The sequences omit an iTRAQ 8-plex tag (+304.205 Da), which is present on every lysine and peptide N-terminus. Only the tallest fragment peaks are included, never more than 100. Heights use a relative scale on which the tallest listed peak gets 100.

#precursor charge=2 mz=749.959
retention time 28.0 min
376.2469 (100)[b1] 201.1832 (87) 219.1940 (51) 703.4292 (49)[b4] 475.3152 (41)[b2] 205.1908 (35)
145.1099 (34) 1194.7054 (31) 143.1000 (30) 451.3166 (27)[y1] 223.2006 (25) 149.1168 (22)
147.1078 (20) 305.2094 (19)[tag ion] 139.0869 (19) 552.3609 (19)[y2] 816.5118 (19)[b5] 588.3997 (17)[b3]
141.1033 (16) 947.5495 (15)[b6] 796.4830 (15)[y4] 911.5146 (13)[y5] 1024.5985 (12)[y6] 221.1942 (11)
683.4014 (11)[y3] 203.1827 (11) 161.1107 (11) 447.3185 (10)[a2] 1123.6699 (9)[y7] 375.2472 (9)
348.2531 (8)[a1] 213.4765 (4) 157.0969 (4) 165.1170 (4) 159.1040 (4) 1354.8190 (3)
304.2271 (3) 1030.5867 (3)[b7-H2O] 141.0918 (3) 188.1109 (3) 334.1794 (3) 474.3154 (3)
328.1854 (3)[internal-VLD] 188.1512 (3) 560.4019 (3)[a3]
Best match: AVLDIMTK
Confidence in the match: 0.99
Lower-ranked matches: -
Modifications: only the fixed ones | Chemical formula: C53[13C]14H119N15[15N]2O18S | Calculated monoisotopic mass: 1497.9050 Da | Intensity explained: 47% | Residues the ladder does not order: none

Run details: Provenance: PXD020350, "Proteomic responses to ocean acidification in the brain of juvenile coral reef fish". The sample material stems from Acanthochromis polyacanthus. Experimental condition: material: whole brain; time: juvenile, 5 weeks old; extract: protein, tryptic peptides, SCX fractionated; mixed channels: control and elevated CO2 (short-term, long-term, inter-generational) for sensitive and tolerant parental phenotypes. The digest was prepared with trypsin. The spectra were recorded on Q Exactive HF.